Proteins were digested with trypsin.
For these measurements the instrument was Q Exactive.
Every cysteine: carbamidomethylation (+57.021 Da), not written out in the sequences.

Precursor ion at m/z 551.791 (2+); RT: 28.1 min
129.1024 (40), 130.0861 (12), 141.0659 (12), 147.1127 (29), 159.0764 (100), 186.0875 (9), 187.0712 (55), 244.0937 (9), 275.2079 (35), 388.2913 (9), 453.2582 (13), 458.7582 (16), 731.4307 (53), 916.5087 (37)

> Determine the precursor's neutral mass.
1101.567 Da, the result of (m/z minus 1.00728) times 2.

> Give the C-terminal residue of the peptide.
Lysine (K)

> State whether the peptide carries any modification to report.
No modifications to list.

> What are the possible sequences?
{"DAGQDDIIKK": "very high, 99%"}

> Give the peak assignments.
m/z 159.0764: a2
m/z 187.0712: b2
m/z 731.4307: y6
m/z 129.1024: y1-H2O
m/z 916.5087: y8
m/z 275.2079: y2
m/z 147.1127: y1
m/z 458.7582: y8++
m/z 130.0861: y1-NH3
m/z 388.2913: y3
m/z 186.0875: internal GQ
m/z 244.0937: b3

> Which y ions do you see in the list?
y1, y2, y3, y6 and y8.

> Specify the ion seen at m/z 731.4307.
Assignment for m/z 731.4307: y6, i.e. the last 6 residues (DDIIKK), charge 1+.